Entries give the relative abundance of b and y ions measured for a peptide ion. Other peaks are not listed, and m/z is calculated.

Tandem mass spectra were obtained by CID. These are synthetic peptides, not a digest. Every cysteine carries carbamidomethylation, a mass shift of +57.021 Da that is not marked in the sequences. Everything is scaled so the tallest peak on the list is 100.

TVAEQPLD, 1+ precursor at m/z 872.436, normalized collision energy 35
272.160 5 b3
344.182 18 y3
401.203 8 b4
472.240 20 y4
529.262 73 b5
601.283 7 y5
626.314 8 b6
672.320 22 y6
739.398 100 b7

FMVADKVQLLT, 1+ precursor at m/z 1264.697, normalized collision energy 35
564.249 3 b5
692.344 8 b6
701.456 3 y6
791.412 23 b7
816.483 2 y7
887.520 3 y8
919.471 12 b8
986.588 1 y9
1032.555 48 b9
1117.629 5 y10
1145.639 100 b10

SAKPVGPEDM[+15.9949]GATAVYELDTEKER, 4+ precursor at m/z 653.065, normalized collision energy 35
270.661 1 b6++
287.171 4 b3
319.187 2 b7++
331.677 1 y5++
383.708 5 b8++
384.224 4 b4
389.190 1 y6++
394.859 2 y9+++
427.882 1 y10+++
432.257 5 y3
441.222 7 b9++
445.733 2 y7++
451.561 3 y11+++
483.293 19 b5
485.244 3 y12+++
508.923 2 y13+++
510.254 1 y8++
514.740 15 b10++
527.930 2 y14+++
540.314 22 b6
543.250 6 b11++
561.299 4 y4
576.942 24 y15+++
578.769 14 b12++
591.786 15 y9++
615.284 33 y16+++
629.293 11 b13++
637.367 40 b7
641.320 32 y10++
662.347 2 y5
664.811 1 b14++
676.838 26 y11++
690.649 38 y18+++
709.656 38 y19+++
714.345 3 b15++
727.362 73 y12++
742.679 4 y20+++
762.881 23 y13++
766.409 17 b8
769.367 27 b22+++
775.030 84 y21+++
777.374 2 y6
791.391 100 y14++
795.877 2 b16++
812.381 15 b23+++
817.728 30 y22+++
841.407 2 y23+++
864.909 29 y15++
881.436 8 b9
890.458 2 y7
922.423 32 y16++
986.944 7 y17++
1028.472 7 b10
1035.470 2 y18++

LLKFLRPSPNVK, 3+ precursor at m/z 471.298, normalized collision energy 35
147.113 3 y1
227.175 8 b2
229.142 1 y4++
246.181 2 y2
355.270 3 b3
386.266 11 b6++
399.235 6 y7++
434.792 3 b7++
455.777 12 y8++
457.277 7 y4
502.339 3 b4
526.834 3 b9++
529.311 41 y9++
544.309 6 y5
583.856 11 b10++
593.359 100 y10++
615.423 5 b5
633.390 16 b11++
641.362 12 y6
649.901 64 y11++
771.524 2 b6

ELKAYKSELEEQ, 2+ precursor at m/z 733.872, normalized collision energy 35
243.134 4 b2
276.119 10 y2
371.229 5 b3
405.162 5 y3
442.266 14 b4
475.253 3 b8++
513.243 1 y8++
518.246 11 y4
531.795 3 b9++
548.761 2 y9++
596.316 4 b10++
605.329 24 b5
612.809 58 y10++
647.288 6 y5
660.838 48 b11++
669.351 100 y11++
820.456 6 b7
862.415 26 y7
949.499 13 b8
1025.479 36 y8
1062.583 19 b9
1096.516 46 y9
1191.626 37 b10
1224.611 7 y10
1320.668 25 b11

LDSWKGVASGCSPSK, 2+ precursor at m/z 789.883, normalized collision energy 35
316.150 2 b3
331.198 10 y3
418.230 5 y4
429.229 2 b8++
475.224 1 y10++
501.256 2 b10++
502.230 4 b4
539.271 13 y11++
578.260 3 y5
624.788 6 b12++
630.325 7 b5
632.311 8 y12++
635.282 15 y6
673.314 2 b13++
675.827 63 y13++
687.346 7 b6
716.830 2 b14++
722.314 27 y7
733.341 7 y14++
793.351 4 y8
857.452 9 b8
892.419 14 y9
944.484 4 b9
949.441 100 y10
1077.536 20 y11
1161.536 4 b11
1248.568 8 b12
1263.615 2 y12
1350.647 2 y13
1432.653 3 b14